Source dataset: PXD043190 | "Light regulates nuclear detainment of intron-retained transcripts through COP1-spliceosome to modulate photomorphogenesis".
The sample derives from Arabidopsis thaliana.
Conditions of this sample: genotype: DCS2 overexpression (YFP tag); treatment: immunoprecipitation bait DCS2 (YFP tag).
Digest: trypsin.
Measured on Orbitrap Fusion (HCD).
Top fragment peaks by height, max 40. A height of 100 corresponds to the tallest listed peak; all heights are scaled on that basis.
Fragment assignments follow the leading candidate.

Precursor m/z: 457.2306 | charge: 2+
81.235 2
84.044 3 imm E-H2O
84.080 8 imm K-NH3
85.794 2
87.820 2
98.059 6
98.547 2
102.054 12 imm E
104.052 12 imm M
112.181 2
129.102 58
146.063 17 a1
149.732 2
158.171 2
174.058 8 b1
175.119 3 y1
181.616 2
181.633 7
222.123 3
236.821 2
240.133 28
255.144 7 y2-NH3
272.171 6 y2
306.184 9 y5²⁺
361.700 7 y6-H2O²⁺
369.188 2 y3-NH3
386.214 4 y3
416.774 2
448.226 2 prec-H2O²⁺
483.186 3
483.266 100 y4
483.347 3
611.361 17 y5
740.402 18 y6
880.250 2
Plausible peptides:
  [+42.0106]-MEKPNPR [secure]
Modified residues: acetylation on the N-terminus; Precursor mass error: -2.3 ppm; Explained intensity: 64%; Backbone bonds with an ion: 6 of 6; From protein: Calcium-dependent protein kinase 4 (CPK4, Q38869); Protein's organism: Arabidopsis thaliana; Neutral mass: 912.447 Da; Order taken from the database: none